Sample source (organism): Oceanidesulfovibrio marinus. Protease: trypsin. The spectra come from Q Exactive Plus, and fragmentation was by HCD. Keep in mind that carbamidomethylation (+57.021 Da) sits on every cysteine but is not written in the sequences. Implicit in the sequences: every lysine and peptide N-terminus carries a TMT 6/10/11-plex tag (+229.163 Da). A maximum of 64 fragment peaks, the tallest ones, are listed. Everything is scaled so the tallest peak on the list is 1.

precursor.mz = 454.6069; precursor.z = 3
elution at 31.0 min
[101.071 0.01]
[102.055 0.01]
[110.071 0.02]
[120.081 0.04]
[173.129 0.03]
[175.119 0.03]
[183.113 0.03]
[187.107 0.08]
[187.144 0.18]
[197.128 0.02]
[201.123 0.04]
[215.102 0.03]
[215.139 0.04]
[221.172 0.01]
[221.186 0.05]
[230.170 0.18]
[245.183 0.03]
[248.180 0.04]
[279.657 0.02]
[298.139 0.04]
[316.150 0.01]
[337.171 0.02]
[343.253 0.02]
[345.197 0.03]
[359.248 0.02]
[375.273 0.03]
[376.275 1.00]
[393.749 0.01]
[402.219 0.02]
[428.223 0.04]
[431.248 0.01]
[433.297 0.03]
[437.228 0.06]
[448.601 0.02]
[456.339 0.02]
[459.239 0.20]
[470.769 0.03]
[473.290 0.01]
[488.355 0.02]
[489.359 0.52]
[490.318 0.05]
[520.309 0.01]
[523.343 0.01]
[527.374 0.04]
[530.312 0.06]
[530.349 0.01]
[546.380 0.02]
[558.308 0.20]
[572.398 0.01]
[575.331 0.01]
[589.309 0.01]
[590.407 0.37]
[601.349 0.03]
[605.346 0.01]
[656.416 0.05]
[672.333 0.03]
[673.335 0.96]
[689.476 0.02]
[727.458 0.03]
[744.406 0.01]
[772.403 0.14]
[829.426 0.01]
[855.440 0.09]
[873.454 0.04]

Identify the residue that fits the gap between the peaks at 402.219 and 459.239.
The interval measures 57.020 and matches glycine (G), residue mass 57.021.

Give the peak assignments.
- y1 +K, 376.275
- y2 +L, 489.359
- y2(2+), 245.183
- y3 +T, 590.407
- y4 +V, 689.476
- b1 +D, 345.197
- b2 +G, 402.219
- b3 +G, 459.239
- b4 +V, 558.308
- b5 +D, 673.335
- b6 +V, 772.403
- b7 +T, 873.454
- y1-NH3, 359.248
- y3-H2O, 572.398
- y5-H2O(2+), 393.749
- b7-H2O, 855.440
- a3, 431.248
- a4, 530.312
- a6, 744.406
- p-H2O(3+), 448.601
- VT-CO internal, 173.129
- VT-H2O internal, 183.113
- VD-CO internal, 187.107
- TL-CO internal, 187.144
- TL-H2O internal, 197.128
- VT internal, 201.123
- VD internal, 215.102
- TL internal, 215.139
- DVT-H2O internal, 298.139
- DVT internal, 316.150
- whole tag, 230.170

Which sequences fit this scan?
{"DGGVDVTLK": 0.99}